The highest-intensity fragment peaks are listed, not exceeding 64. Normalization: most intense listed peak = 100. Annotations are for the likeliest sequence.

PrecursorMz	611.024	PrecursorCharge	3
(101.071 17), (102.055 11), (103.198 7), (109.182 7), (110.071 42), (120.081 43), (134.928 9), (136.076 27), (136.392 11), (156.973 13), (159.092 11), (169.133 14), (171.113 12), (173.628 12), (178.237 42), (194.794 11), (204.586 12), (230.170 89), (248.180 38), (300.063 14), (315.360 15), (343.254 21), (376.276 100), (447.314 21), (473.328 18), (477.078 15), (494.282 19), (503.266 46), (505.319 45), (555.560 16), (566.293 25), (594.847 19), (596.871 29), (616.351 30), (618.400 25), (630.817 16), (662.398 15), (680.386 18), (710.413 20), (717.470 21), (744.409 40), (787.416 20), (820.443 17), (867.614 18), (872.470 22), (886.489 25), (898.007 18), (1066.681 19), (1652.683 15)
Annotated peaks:
376.276 y1+
505.319 y2+
618.400 y3+
717.470 y4+
503.266 b3+
616.351 b4+
744.409 b5+
872.470 b6+
101.071 imm Q
102.055 imm E
230.170 whole tag
Sequence: (tmt)-DSALQQLEVLEK(tmt)
Probability correct: 0.99
Alternatives: none
Modifications: a TMT 6/10/11-plex tag on the N-terminus and a TMT 6/10/11-plex tag on K12
Matched intensity: 38%
Bond coverage: 8 of 11
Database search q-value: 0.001

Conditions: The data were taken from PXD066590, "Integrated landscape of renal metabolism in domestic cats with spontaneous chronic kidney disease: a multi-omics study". This one is from Felis catus. The digest was prepared with trypsin. Instrument | Orbitrap Fusion Lumos.